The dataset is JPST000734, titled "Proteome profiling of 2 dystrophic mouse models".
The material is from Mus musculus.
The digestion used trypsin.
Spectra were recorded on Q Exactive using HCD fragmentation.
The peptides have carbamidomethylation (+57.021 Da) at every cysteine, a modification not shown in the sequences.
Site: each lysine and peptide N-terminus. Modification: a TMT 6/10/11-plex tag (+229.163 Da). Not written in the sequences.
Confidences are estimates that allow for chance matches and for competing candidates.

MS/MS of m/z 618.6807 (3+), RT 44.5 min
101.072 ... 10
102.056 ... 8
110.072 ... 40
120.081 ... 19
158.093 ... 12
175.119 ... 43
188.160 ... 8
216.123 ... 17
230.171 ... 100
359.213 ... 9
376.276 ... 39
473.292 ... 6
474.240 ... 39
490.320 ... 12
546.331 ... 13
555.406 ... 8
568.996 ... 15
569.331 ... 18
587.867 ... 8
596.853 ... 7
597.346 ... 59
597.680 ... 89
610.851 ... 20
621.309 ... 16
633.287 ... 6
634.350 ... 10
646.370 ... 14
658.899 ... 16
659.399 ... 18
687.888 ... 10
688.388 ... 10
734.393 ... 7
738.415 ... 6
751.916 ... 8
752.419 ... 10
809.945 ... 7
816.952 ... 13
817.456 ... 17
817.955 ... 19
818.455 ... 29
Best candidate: EDFIKEAM[+15.9949]QIR
Conf.: 99%
Modified residues: oxidation on M8
Error: +4.3 ppm
Intensity explained: 56%
Backbone bonds with an ion: 8 of 10
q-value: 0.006
Protein: Dehydrogenase/reductase SDR family member 4 (Dhrs4, Q99LB2)
Protein positions: 231-241
Measured neutral mass: 1853.020 Da
Peak annotations:
| m/z | ion |
|---|---|
| 230.171 | whole tag |
| 597.680 | precursor-64(3+) iso1 |
| 597.346 | precursor-64(3+) |
| 175.119 | y1 |
| 474.240 | b2 |
| 610.851 | b6(2+) |
| 120.081 | Imm-F |
| 621.309 | b3 |
| 646.370 | b7(2+) |
| 546.331 | b5(2+) |
| 158.093 | y1-17 |
| 101.072 | Imm-Q |
| 359.213 | b1 |
| 102.056 | Imm-E |
| 734.393 | b4 |